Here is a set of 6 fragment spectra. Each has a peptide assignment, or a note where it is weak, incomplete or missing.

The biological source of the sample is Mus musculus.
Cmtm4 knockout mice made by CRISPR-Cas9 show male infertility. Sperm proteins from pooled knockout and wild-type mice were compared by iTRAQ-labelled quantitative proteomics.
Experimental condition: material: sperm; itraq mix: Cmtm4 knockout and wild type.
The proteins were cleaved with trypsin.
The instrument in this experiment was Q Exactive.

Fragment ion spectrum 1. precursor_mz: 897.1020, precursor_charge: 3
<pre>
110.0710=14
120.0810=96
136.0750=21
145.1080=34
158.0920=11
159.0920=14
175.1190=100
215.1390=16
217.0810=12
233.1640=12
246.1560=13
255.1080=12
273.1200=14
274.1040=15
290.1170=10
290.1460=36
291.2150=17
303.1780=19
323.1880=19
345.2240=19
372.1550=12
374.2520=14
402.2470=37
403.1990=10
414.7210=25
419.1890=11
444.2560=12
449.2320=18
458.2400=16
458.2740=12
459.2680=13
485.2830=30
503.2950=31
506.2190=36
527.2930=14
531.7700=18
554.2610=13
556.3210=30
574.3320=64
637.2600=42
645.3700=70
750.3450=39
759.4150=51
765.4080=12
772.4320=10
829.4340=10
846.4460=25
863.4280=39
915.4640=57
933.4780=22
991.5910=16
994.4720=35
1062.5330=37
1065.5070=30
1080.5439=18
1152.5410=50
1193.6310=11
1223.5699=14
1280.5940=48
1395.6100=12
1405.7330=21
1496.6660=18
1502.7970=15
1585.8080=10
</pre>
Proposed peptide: (+144.10)-GTVTAANSSFLTDGASAMLIMSEDR (very high)
Share of listed intensity explained: 76% | Species: Mus musculus | Order not shown by the fragments: G1-T2
Ions assigned:
<pre>
110.0710=14 [none]
120.0810=96 [F immonium]
136.0750=21 [none]
145.1080=34 [whole tag]
158.0920=11 [y1-NH3]
159.0920=14 [none]
175.1190=100 [y1]
215.1390=16 [int LT]
217.0810=12 [int TD]
233.1640=12 [none]
246.1560=13 [none]
255.1080=12 [none]
273.1200=14 [y2-NH3]
274.1040=15 [int TDG]
290.1170=10 [int SAM]
290.1460=36 [y2]
291.2150=17 [none]
303.1780=19 [b2]
323.1880=19 [none]
345.2240=19 [none]
372.1550=12 [none]
374.2520=14 [a3]
402.2470=37 [b3]
403.1990=10 [int SAML]
414.7210=25 [none]
419.1890=11 [y3]
444.2560=12 [none]
449.2320=18 [none]
458.2400=16 [none]
458.2740=12 [none]
459.2680=13 [none]
485.2830=30 [b4-H2O]
503.2950=31 [b4]
506.2190=36 [y4]
527.2930=14 [none]
531.7700=18 [none]
554.2610=13 [none]
556.3210=30 [b5-H2O]
574.3320=64 [b5]
637.2600=42 [y5]
645.3700=70 [b6]
750.3450=39 [y6]
759.4150=51 [b7]
765.4080=12 [none]
772.4320=10 [none]
829.4340=10 [none]
846.4460=25 [b8]
863.4280=39 [y7]
915.4640=57 [b9-H2O]
933.4780=22 [b9]
991.5910=16 [none]
994.4720=35 [y8]
1062.5330=37 [b10-H2O]
1065.5070=30 [y9]
1080.5439=18 [b10]
1152.5410=50 [y10]
1193.6310=11 [b11]
1223.5699=14 [y11]
1280.5940=48 [y12]
1395.6100=12 [y13]
1405.7330=21 [none]
1496.6660=18 [y14]
1502.7970=15 [none]
1585.8080=10 [none]
</pre>

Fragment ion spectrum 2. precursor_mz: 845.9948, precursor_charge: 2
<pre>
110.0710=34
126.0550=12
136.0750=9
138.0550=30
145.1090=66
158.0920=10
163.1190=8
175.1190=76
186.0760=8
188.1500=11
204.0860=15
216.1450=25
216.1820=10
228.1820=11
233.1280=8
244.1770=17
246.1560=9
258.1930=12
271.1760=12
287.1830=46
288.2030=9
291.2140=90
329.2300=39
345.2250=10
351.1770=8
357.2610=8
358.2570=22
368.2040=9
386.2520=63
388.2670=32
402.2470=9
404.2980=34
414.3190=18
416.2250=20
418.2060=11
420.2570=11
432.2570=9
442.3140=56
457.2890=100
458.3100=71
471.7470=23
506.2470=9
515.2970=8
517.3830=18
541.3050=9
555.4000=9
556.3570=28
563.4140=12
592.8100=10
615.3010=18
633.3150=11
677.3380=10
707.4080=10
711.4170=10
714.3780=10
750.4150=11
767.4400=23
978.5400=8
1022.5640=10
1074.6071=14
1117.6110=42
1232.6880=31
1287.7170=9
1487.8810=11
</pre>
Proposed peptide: (+144.10)-AAVAVPNRPPDAVLR at M+1 (very high)
Share of listed intensity explained: 45% | Species: Mus musculus | Order not shown by the fragments: P6-D11, A12-V13
Ions assigned:
<pre>
110.0710=34 [none]
126.0550=12 [none]
136.0750=9 [none]
138.0550=30 [none]
145.1090=66 [whole tag]
158.0920=10 [y1-NH3]
163.1190=8 [none]
175.1190=76 [y1]
186.0760=8 [none]
188.1500=11 [a1]
204.0860=15 [none]
216.1450=25 [b1]
216.1820=10 [none]
228.1820=11 [none]
233.1280=8 [none]
244.1770=17 [none]
246.1560=9 [none]
258.1930=12 [none]
271.1760=12 [y2-NH3]
287.1830=46 [b2]
288.2030=9 [y2]
291.2140=90 [none]
329.2300=39 [none]
345.2250=10 [none]
351.1770=8 [none]
357.2610=8 [none]
358.2570=22 [a3]
368.2040=9 [int PNR]
386.2520=63 [b3]
388.2670=32 [none]
402.2470=9 [none]
404.2980=34 [none]
414.3190=18 [none]
416.2250=20 [none]
418.2060=11 [none]
420.2570=11 [none]
432.2570=9 [none]
442.3140=56 [none]
457.2890=100 [b4]
458.3100=71 [y4]
471.7470=23 [none]
506.2470=9 [none]
515.2970=8 [none]
517.3830=18 [none]
541.3050=9 [none]
555.4000=9 [none]
556.3570=28 [b5]
563.4140=12 [none]
592.8100=10 [none]
615.3010=18 [none]
633.3150=11 [none]
677.3380=10 [int PNRPPD]
707.4080=10 [none]
711.4170=10 [none]
714.3780=10 [none]
750.4150=11 [none]
767.4400=23 [none]
978.5400=8 [none]
1022.5640=10 [none]
1074.6071=14 [none]
1117.6110=42 [y10-NH3]
1232.6880=31 [b11]
1287.7170=9 [y12-NH3]
1487.8810=11 [none]
</pre>

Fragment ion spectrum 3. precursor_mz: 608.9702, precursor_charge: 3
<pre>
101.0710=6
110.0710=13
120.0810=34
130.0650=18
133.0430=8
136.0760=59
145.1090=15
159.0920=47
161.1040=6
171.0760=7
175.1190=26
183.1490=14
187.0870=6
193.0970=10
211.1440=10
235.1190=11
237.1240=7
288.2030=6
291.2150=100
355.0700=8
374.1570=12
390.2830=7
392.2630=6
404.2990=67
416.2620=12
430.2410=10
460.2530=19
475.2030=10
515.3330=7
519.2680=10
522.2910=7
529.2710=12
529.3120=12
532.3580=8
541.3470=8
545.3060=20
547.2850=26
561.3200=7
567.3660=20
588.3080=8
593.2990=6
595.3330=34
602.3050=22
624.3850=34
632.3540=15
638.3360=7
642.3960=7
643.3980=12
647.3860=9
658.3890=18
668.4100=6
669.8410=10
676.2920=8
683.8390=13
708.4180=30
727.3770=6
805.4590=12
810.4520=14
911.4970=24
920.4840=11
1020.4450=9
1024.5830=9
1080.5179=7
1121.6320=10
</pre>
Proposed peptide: (+144.10)-TVDSPTC(+57.02)DFLELQR (very high)
Share of listed intensity explained: 23% | Species: Mus musculus | Order not shown by the fragments: T1-D3, P5-T6, L12-Q13
Ions assigned:
<pre>
101.0710=6 [Q immonium]
110.0710=13 [none]
120.0810=34 [F immonium]
130.0650=18 [none]
133.0430=8 [C(cam) immonium]
136.0760=59 [none]
145.1090=15 [whole tag]
159.0920=47 [none]
161.1040=6 [none]
171.0760=7 [none]
175.1190=26 [y1]
183.1490=14 [none]
187.0870=6 [none]
193.0970=10 [none]
211.1440=10 [none]
235.1190=11 [none]
237.1240=7 [none]
288.2030=6 [none]
291.2150=100 [none]
355.0700=8 [none]
374.1570=12 [none]
390.2830=7 [none]
392.2630=6 [none]
404.2990=67 [none]
416.2620=12 [y3]
430.2410=10 [none]
460.2530=19 [b3]
475.2030=10 [none]
515.3330=7 [none]
519.2680=10 [none]
522.2910=7 [none]
529.2710=12 [b4-H2O]
529.3120=12 [none]
532.3580=8 [none]
541.3470=8 [none]
545.3060=20 [y4]
547.2850=26 [b4]
561.3200=7 [none]
567.3660=20 [none]
588.3080=8 [none]
593.2990=6 [none]
595.3330=34 [none]
602.3050=22 [none]
624.3850=34 [none]
632.3540=15 [none]
638.3360=7 [none]
642.3960=7 [none]
643.3980=12 [none]
647.3860=9 [none]
658.3890=18 [y5]
668.4100=6 [none]
669.8410=10 [none]
676.2920=8 [none]
683.8390=13 [none]
708.4180=30 [none]
727.3770=6 [b6-H2O]
805.4590=12 [y6]
810.4520=14 [none]
911.4970=24 [none]
920.4840=11 [y7]
1020.4450=9 [b8]
1024.5830=9 [none]
1080.5179=7 [y8]
1121.6320=10 [none]
</pre>

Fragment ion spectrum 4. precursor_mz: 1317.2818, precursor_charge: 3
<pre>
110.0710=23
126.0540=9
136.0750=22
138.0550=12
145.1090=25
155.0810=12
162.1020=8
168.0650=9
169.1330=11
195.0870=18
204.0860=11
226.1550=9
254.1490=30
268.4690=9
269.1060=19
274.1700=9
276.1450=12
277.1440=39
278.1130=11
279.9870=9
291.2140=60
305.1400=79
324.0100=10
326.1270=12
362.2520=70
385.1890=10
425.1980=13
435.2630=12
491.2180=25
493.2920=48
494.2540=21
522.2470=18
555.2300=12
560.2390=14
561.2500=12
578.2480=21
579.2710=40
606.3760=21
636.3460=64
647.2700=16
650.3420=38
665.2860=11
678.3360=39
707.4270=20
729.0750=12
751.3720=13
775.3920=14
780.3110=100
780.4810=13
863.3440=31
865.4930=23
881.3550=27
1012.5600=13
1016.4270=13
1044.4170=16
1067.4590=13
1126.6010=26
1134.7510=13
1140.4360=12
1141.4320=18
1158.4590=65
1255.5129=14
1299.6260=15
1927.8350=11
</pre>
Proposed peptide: (+144.10)-C(+57.02)WSSDTYNPVPGVMHGVPSSNNYQGGFGTTLMAK(+144.10) at M+2 (very low); or (+144.10)-C(+57.02)WSSDTYNPVPGVMHGVPSSN(+0.98)NYQGGFGTTLMAK(+144.10) at M+1 (very low); or (+144.10)-C(+57.02)WSSDTYNPVPGVMHGVPSSNN(+0.98)YQGGFGTTLMAK(+144.10) at M+1 (very low); or (+144.10)-C(+57.02)WSSDTYNPVPGVMHGVPSSNNYQ(+0.98)GGFGTTLMAK(+144.10) at M+1 (very low)
Deamidation and a 13C precursor both add about 1 Da.
Species: Mus musculus
Ions assigned (top candidate):
<pre>
110.0710=23 [H immonium]
126.0540=9 [none]
136.0750=22 [Y immonium]
138.0550=12 [none]
145.1090=25 [whole tag]
155.0810=12 [int PG]
162.1020=8 [none]
168.0650=9 [none]
169.1330=11 [none]
195.0870=18 [int HG]
204.0860=11 [none]
226.1550=9 [none]
254.1490=30 [int VPG]
268.4690=9 [none]
269.1060=19 [int MH]
274.1700=9 [none]
276.1450=12 [none]
277.1440=39 [a1]
278.1130=11 [int YN]
279.9870=9 [none]
291.2140=60 [y1]
305.1400=79 [b1]
324.0100=10 [none]
326.1270=12 [int MHG]
362.2520=70 [y2]
385.1890=10 [int PGVM]
425.1980=13 [int GVMH]
435.2630=12 [none]
491.2180=25 [b2]
493.2920=48 [y3]
494.2540=21 [none]
522.2470=18 [int PGVMH]
555.2300=12 [none]
560.2390=14 [b3-H2O]
561.2500=12 [none]
578.2480=21 [b3]
579.2710=40 [int PGVMHG]
606.3760=21 [y4]
636.3460=64 [none]
647.2700=16 [b4-H2O]
650.3420=38 [none]
665.2860=11 [b4]
678.3360=39 [none]
707.4270=20 [y5]
729.0750=12 [none]
751.3720=13 [none]
775.3920=14 [none]
780.3110=100 [b5]
780.4810=13 [none]
863.3440=31 [b6-H2O]
865.4930=23 [y7]
881.3550=27 [b6]
1012.5600=13 [y8]
1016.4270=13 [a7]
1044.4170=16 [b7]
1067.4590=13 [none]
1126.6010=26 [y10]
1134.7510=13 [none]
1140.4360=12 [none]
1141.4320=18 [b8-NH3]
1158.4590=65 [b8]
1255.5129=14 [b9]
1299.6260=15 [none]
1927.8350=11 [none]
</pre>

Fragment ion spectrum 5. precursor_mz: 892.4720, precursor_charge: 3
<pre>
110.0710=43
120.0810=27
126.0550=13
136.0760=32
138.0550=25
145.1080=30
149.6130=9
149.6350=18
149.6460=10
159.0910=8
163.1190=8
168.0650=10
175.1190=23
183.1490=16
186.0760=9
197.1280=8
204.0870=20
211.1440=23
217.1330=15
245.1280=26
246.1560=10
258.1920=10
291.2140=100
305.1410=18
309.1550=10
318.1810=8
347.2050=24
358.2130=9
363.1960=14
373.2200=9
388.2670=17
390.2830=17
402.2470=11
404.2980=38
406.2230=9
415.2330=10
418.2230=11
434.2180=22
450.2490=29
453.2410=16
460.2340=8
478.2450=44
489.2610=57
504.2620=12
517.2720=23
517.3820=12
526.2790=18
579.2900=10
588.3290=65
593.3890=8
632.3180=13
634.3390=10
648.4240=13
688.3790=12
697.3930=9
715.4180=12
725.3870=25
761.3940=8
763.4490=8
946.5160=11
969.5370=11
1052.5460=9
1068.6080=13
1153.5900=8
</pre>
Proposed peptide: (+144.10)-C(+57.02)IAVHPTQPFILTSSDDMLIK(+144.10) at M+1 (moderate); or (+144.10)-C(+57.02)IAVHPTQ(+0.98)PFILTSSDDMLIK(+144.10) (very low)
Deamidation and a 13C precursor both add about 1 Da.
Species: Mus musculus
Ions assigned (top candidate):
<pre>
110.0710=43 [H immonium]
120.0810=27 [F immonium]
126.0550=13 [none]
136.0760=32 [none]
138.0550=25 [none]
145.1080=30 [whole tag]
149.6130=9 [none]
149.6350=18 [none]
149.6460=10 [none]
159.0910=8 [none]
163.1190=8 [none]
168.0650=10 [none]
175.1190=23 [none]
183.1490=16 [none]
186.0760=9 [none]
197.1280=8 [none]
204.0870=20 [none]
211.1440=23 [none]
217.1330=15 [int PF-CO]
245.1280=26 [int PF]
246.1560=10 [none]
258.1920=10 [none]
291.2140=100 [y1]
305.1410=18 [b1]
309.1550=10 [none]
318.1810=8 [none]
347.2050=24 [none]
358.2130=9 [int PFI]
363.1960=14 [b5++]
373.2200=9 [y5-H2O++]
388.2670=17 [none]
390.2830=17 [none]
402.2470=11 [none]
404.2980=38 [y2]
406.2230=9 [none]
415.2330=10 [none]
418.2230=11 [b2]
434.2180=22 [none]
450.2490=29 [none]
453.2410=16 [b7-H2O++]
460.2340=8 [none]
478.2450=44 [none]
489.2610=57 [b3]
504.2620=12 [none]
517.2720=23 [b8-H2O++]
517.3820=12 [y3]
526.2790=18 [b8++]
579.2900=10 [none]
588.3290=65 [b4]
593.3890=8 [none]
632.3180=13 [none]
634.3390=10 [none]
648.4240=13 [y4]
688.3790=12 [none]
697.3930=9 [a5]
715.4180=12 [none]
725.3870=25 [b5]
761.3940=8 [none]
763.4490=8 [y5]
946.5160=11 [none]
969.5370=11 [none]
1052.5460=9 [y8]
1068.6080=13 [none]
1153.5900=8 [y9]
</pre>

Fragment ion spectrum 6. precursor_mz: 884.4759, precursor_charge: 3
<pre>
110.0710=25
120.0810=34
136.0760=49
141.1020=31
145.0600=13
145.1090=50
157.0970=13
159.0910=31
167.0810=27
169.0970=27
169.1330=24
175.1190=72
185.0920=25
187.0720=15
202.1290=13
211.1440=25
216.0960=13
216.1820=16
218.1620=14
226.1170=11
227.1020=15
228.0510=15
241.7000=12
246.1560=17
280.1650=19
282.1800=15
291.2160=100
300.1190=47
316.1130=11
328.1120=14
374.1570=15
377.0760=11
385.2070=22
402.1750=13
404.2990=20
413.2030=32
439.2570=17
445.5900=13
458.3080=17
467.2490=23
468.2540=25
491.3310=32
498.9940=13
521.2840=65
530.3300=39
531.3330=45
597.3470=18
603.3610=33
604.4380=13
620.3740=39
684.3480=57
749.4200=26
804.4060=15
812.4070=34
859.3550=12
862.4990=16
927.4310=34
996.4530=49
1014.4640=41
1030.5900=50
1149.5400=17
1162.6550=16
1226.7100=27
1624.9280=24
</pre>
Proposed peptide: (+144.10)-TFQYQDSLPSLPVPALEESLK(+144.10) at M+1 (very high)
Share of listed intensity explained: 57% | Species: Mus musculus | Order not shown by the fragments: F2-Q3, L8-L11, P12-V13, P14-A15
Ions assigned:
<pre>
110.0710=25 [none]
120.0810=34 [F immonium]
136.0760=49 [Y immonium]
141.1020=31 [int PA-CO]
145.0600=13 [none]
145.1090=50 [whole tag]
157.0970=13 [int PS-CO]
159.0910=31 [none]
167.0810=27 [int PS-H2O]
169.0970=27 [int PA]
169.1330=24 [none]
175.1190=72 [none]
185.0920=25 [int PS]
187.0720=15 [none]
202.1290=13 [none]
211.1440=25 [int LP]
216.0960=13 [none]
216.1820=16 [none]
218.1620=14 [a1]
226.1170=11 [none]
227.1020=15 [none]
228.0510=15 [none]
241.7000=12 [none]
246.1560=17 [b1]
280.1650=19 [none]
282.1800=15 [int PAL]
291.2160=100 [y1]
300.1190=47 [none]
316.1130=11 [none]
328.1120=14 [none]
374.1570=15 [none]
377.0760=11 [none]
385.2070=22 [int SLPS]
402.1750=13 [none]
404.2990=20 [y2]
413.2030=32 [int DSLP]
439.2570=17 [none]
445.5900=13 [none]
458.3080=17 [none]
467.2490=23 [none]
468.2540=25 [none]
491.3310=32 [y3]
498.9940=13 [none]
521.2840=65 [b3]
530.3300=39 [none]
531.3330=45 [none]
597.3470=18 [none]
603.3610=33 [none]
604.4380=13 [none]
620.3740=39 [y4]
684.3480=57 [b4]
749.4200=26 [y5]
804.4060=15 [none]
812.4070=34 [b5]
859.3550=12 [none]
862.4990=16 [y6]
927.4310=34 [b6]
996.4530=49 [b7-H2O]
1014.4640=41 [b7]
1030.5900=50 [y8]
1149.5400=17 [none]
1162.6550=16 [none]
1226.7100=27 [y10]
1624.9280=24 [none]
</pre>